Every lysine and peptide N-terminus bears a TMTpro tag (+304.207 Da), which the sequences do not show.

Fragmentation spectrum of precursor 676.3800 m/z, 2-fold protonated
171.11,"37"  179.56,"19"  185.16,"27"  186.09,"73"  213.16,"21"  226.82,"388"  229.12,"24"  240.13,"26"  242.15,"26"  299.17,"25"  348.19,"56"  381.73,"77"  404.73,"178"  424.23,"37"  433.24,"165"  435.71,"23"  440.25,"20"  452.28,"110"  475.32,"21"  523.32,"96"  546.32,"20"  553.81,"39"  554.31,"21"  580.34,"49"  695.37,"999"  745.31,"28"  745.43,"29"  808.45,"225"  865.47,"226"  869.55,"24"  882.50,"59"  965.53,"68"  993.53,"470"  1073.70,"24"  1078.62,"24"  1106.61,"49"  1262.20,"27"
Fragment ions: {"452.28": "b1", "523.32": "b2", "580.34": "b3", "695.37": "b4", "808.45": "b5", "865.47": "b6", "993.53": "b7", "1106.61": "b8", "965.53": "a7", "1078.62": "a8", "171.11": "internal LG", "185.16": "internal LV-28", "186.09": "internal GQ", "213.16": "internal LV", "229.12": "internal DL", "242.15": "internal QL", "299.17": "internal LGQ"}
Proposed peptide: FAGDLGQLVAG
Conf.: high
Chemical formula: C55[13C]7H99N13[15N]2O18
Calculated mass: 1350.7468 Da
Precursor error: -1.0 ppm
Intensity explained: 67%
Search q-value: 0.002
Neutral mass: 1350.745 Da
Peptide ends: one end was not made by the enzyme

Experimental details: The enzyme used for digestion was trypsin. The instrument used was Orbitrap Fusion Lumos.